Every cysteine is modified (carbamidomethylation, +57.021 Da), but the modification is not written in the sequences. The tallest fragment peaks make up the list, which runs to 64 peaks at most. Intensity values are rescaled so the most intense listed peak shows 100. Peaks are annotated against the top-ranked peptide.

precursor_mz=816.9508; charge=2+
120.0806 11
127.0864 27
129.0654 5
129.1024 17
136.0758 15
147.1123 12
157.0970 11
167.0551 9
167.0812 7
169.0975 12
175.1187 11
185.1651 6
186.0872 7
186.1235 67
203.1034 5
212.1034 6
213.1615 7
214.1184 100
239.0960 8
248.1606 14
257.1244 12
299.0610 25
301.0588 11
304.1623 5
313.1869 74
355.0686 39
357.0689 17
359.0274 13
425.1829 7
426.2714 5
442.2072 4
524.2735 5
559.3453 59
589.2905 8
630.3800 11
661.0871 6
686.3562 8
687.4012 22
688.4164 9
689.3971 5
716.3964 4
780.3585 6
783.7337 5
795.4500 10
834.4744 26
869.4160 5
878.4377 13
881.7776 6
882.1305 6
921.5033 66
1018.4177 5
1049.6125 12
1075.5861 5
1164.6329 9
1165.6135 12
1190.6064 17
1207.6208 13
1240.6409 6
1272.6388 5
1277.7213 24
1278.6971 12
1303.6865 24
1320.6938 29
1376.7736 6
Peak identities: y(1) (147.1123), y(2) (248.1606), y(5) (559.3453), y(6) (630.3800), y(7) (687.4012), y(8) (834.4744), y(9) (921.5033), y(11) (1207.6208), b(2) (214.1184), b(3) (313.1869), b(4) (426.2714), b(12) (1272.6388), y(1)-H2O (129.1024), y(10)-NH3 (1075.5861), y(11)-NH3 (1190.6064), y(12)-NH3 (1303.6865), b(5)-NH3 (524.2735), a(2) (186.1235), internal GA (129.0654), internal AP (169.0975), internal VL-CO (185.1651), internal VL (213.1615), imm. F (120.0806)
Suggested sequence: NVVLDK[Carbamyl]SFGAPTITK
Est. probability: 0.90
Modifications: carbamylation on K6
Chemical formula: C73H121N19O23
Calculated monoisotopic mass: 1631.8883 Da
Precursor mass error: -0.7 ppm
Bonds covered: 11 of 14
Protein's organism: Pseudomonas aeruginosa
Measured neutral mass: 1631.887 Da

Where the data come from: This sample is of Pseudomonas aeruginosa BWHPSA046 origin. Recorded for this sample: strain: PAO1; material: total cell lysate; extract: streptavidin enrichment of desthiobiotin-clicked proteins. The proteins underwent trypsin digestion. Mass spectrometer used: Q Exactive Plus. The software merged each recognised isotope cluster into one peak at charge 1.